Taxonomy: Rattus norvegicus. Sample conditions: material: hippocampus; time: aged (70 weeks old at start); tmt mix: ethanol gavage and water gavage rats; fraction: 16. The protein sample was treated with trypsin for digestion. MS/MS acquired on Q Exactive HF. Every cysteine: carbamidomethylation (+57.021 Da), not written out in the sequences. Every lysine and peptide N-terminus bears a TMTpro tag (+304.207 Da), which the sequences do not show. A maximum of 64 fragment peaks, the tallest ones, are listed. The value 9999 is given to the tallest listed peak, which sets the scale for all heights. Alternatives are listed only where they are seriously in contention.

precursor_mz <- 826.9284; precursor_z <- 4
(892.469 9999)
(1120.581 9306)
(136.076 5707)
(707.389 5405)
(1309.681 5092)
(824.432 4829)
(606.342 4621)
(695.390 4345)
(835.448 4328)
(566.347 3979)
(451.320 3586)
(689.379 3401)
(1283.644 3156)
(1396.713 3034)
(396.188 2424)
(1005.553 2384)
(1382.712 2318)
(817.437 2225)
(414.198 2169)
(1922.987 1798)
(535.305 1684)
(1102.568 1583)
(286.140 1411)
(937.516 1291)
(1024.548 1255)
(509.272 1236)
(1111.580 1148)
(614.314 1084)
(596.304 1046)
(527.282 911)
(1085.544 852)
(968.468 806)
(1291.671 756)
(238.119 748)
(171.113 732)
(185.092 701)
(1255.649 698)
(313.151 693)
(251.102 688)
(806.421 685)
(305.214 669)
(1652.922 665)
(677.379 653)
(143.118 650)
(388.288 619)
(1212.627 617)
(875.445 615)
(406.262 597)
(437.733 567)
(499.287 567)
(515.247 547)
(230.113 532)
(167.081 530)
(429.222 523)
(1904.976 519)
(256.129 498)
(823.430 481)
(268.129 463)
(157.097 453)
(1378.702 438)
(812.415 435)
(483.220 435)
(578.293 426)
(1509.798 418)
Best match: TEATQGLDYVPSAGTISPTSSLEEDK
Estimated confidence: very strong, 99%
Next best: n/a
Precursor mass error: -0.3 ppm
Share of listed intensity explained: 88%
Backbone bonds with an ion: 21 of 25
Measured neutral mass: 3303.684 Da
Residues the ladder does not order: P11-T15
Peak annotations:
mz,ion
892.469,b6
1120.581,b8
136.076,Imm-Y
707.389,b4
1309.681,y9
824.432,y4
606.342,b3
695.390,y3
835.448,b5
566.347,y2
451.320,y1
689.379,b4-H2O
1283.644,b9
1396.713,y10
1005.553,b7
1382.712,b10
817.437,b5-H2O
414.198,int QGLD
1922.987,y16
535.305,b2
1102.568,b8-H2O
286.140,int GLD
937.516,y5
1024.548,y6
1111.580,y7
527.282,int PSAGTI
1291.671,y9-H2O
238.119,int PSA-H2O
171.113,int GL
185.092,int PS
1255.649,a9
313.151,int PSAG
806.421,y4-H2O
305.214,tag ion
677.379,y3-H2O
143.118,int GL-CO
1212.627,y8
875.445,b6-NH3
406.262,b1
230.113,int TQ
167.081,int PS-H2O
1904.976,y16-H2O
256.129,int PSA
157.097,int PS-CO
1378.702,y10-H2O
1509.798,y11